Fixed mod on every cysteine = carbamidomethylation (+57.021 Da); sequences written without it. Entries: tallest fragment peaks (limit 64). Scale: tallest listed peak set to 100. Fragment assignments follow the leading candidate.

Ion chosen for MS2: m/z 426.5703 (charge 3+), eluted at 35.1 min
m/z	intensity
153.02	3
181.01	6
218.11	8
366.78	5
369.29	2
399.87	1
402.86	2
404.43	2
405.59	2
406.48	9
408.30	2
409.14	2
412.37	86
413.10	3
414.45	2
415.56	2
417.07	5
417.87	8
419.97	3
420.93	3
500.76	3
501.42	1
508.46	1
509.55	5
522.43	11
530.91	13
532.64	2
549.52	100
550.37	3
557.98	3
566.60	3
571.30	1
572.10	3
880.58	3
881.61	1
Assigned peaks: 218.11 (y2 +AK), 500.76 (y9^2+), 549.52 (y10^2+ +P), 181.01 (b1 +(+43.01)-H), 417.07 (b7^2+), 530.91 (b9^2+ +VE), 566.60 (b10^2+ +A), 153.02 (a1)
Ranking:
#1 (+43.01)-HPGIVERVEAK (prob. 0.85)
Modified residues: carbamylation on the N-terminus; Precursor mass error: +0.2 ppm; Share of listed intensity explained: 46%; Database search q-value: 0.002; Protein: DNA-directed RNA polymerase subunit beta (rpoB, P37870); Protein positions: 678-688; Organism: Bacillus subtilis; Observed mass: 1276.689 Da; Stretches of unproven order: G3-R7, V8-E9

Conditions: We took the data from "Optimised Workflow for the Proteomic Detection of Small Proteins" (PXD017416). Taxon: Bacillus subtilis subsp. subtilis str. 168. Recorded for this sample: strain: 168 trp+; material: cells; extract: Lys-C digest; method: LTQ Orbitrap Elite, CID. Fragmentation was carried out by CID. Fragment tolerance: 0.5 m/z.